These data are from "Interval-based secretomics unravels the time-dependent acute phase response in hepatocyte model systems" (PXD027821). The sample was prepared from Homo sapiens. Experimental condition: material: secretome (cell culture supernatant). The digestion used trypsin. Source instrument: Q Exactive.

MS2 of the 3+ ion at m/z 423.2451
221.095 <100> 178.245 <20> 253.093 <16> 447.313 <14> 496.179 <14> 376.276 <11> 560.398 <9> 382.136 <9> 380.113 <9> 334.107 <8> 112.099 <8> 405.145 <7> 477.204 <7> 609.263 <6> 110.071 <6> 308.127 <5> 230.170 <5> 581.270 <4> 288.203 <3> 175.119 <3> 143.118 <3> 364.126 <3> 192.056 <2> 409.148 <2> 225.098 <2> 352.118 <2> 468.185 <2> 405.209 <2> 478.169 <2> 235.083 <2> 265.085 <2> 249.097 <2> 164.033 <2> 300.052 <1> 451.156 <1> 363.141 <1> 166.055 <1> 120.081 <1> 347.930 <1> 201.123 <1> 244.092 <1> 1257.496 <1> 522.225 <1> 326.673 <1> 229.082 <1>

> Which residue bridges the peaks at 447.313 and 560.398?
They sit 113.085 apart, and that matches leucine or isoleucine (L/I) (residue mass 113.084).

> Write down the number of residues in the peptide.
Peptide length = 9 residues.

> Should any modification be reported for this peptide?
Yes. The peptide carries the following: a TMT 6/10/11-plex tag on K9.

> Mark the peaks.
376.276 = y(1), 447.313 = y(2), 560.398 = y(3), 253.093 = b(2), 382.136 = b(3), 496.179 = b(4), 609.263 = b(5), 235.083 = b(2)-H2O, 364.126 = b(3)-H2O, 478.169 = b(4)-H2O, 225.098 = a(2), 468.185 = a(4), 581.270 = a(5), 110.071 = imm. H, 230.170 = whole tag

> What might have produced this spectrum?
DHENIVIAK[+229.1629] [firm]

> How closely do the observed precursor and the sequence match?
The theoretical value, m/z 423.2451, yields a relative error of 0.0 ppm.

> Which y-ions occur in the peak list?
y1, y2 and y3.